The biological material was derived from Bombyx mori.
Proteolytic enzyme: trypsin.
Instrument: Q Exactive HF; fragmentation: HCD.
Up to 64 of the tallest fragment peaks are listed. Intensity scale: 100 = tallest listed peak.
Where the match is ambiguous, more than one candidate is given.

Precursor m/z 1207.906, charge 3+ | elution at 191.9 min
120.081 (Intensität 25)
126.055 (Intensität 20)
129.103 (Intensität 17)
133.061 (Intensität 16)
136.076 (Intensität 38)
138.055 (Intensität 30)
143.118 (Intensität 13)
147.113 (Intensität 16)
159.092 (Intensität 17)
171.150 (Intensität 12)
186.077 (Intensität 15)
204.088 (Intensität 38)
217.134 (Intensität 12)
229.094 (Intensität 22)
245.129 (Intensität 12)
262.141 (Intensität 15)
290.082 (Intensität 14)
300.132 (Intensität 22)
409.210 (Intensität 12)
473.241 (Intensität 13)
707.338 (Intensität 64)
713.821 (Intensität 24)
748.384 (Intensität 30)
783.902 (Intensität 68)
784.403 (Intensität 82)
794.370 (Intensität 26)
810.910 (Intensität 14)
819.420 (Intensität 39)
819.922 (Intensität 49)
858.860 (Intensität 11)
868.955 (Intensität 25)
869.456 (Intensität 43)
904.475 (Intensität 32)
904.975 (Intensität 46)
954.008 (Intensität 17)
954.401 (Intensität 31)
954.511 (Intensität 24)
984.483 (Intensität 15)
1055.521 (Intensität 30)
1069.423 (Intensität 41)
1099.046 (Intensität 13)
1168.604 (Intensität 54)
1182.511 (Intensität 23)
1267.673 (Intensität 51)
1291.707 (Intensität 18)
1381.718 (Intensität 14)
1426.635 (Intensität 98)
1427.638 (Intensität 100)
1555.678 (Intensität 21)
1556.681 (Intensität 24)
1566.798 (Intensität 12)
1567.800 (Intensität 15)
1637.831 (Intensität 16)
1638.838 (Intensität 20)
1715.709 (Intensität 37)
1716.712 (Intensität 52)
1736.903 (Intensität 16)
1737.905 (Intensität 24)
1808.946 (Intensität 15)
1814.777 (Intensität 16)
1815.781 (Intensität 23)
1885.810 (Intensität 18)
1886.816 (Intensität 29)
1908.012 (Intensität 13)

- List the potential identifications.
    VVESLGHFDALVNNAAVAVC(+57.02)EPFLDC(+57.02)SPSNFDK (high, 99%)

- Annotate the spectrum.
  120.081 → F immonium
129.103 → y(1)-H2O
147.113 → y(1)
171.150 → a(2)
217.134 → int PF-CO
229.094 → int NN
245.129 → int PF
262.141 → y(2)
290.082 → int C(+57.02)E
300.132 → int NNA
409.210 → y(3)
473.241 → int PFLD
707.338 → y(6)
713.821 → y(12)^2
748.384 → b(14)^2
783.902 → b(15)^2
784.403 → b(15)^2+i
794.370 → y(7)
810.910 → b(16)-NH3^2
819.420 → b(16)^2
819.922 → b(16)^2+i
868.955 → b(17)^2
869.456 → b(8)
904.475 → b(18)^2
904.975 → b(18)^2+i
954.008 → b(19)^2
954.401 → y(8)
954.511 → b(19)^2+i
984.483 → b(9)
1055.521 → b(10)
1069.423 → y(9)
1168.604 → b(11)
1182.511 → y(10)
1267.673 → b(12)
1381.718 → b(13)
1426.635 → y(12)
1427.638 → y(12)+i
1555.678 → y(13)
1556.681 → y(13)+i
1566.798 → b(15)
1567.800 → b(15)+i
1637.831 → b(16)
1638.838 → b(16)+i
1715.709 → y(14)
1716.712 → y(14)+i
1736.903 → b(17)
1737.905 → b(17)+i
1814.777 → y(15)
1815.781 → y(15)+i
1885.810 → y(16)
1886.816 → y(16)+i

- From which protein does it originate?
  Ketoreductase domain-containing protein (A0A8R1WJE0), residues 70 to 102.

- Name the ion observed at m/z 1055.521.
  Assignment for m/z 1055.521: b(10), i.e. the first 10 residues (VVESLGHFDA), charge 1+.

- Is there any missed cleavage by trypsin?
  No, none.

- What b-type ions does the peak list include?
  b8, b9, b10, b11, b12, b13, b14, b15, b16, b17, b18 and b19.